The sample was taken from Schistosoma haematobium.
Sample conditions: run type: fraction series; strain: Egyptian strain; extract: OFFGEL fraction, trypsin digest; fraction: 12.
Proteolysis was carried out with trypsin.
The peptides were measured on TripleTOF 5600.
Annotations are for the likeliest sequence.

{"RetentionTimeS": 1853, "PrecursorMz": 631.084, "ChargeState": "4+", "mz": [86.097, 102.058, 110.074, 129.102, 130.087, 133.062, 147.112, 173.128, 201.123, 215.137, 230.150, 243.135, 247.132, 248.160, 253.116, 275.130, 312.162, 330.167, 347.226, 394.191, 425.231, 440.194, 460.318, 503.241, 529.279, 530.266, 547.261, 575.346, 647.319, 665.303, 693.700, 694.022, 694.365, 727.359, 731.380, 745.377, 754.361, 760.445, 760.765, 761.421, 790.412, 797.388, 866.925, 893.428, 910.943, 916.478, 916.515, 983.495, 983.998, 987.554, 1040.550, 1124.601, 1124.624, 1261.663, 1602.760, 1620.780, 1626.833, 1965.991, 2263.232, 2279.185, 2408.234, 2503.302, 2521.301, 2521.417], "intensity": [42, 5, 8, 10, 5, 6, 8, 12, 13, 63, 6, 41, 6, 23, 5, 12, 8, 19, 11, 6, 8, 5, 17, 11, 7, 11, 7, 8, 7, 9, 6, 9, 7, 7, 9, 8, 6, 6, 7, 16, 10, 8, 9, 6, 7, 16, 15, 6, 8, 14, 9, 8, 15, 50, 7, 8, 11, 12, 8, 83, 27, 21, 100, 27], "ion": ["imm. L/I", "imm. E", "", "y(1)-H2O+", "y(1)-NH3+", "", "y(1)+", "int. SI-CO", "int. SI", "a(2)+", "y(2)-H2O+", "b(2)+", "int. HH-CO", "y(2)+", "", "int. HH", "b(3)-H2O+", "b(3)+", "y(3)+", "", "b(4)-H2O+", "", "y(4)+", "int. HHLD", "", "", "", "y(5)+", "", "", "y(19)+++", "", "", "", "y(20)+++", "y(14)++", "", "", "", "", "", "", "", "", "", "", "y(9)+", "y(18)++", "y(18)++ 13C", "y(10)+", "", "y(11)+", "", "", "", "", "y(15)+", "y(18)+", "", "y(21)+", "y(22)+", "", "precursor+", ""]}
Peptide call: LESILTTHHHLDHAGGNLDLVTK (prob. 99%)
Formula: C110H177N33O35
Theoretical neutral mass: 2520.3085 Da
Neutral mass: 2520.307 Da
Stretches of unproven order: T6-H8, H10-D12, G15-L18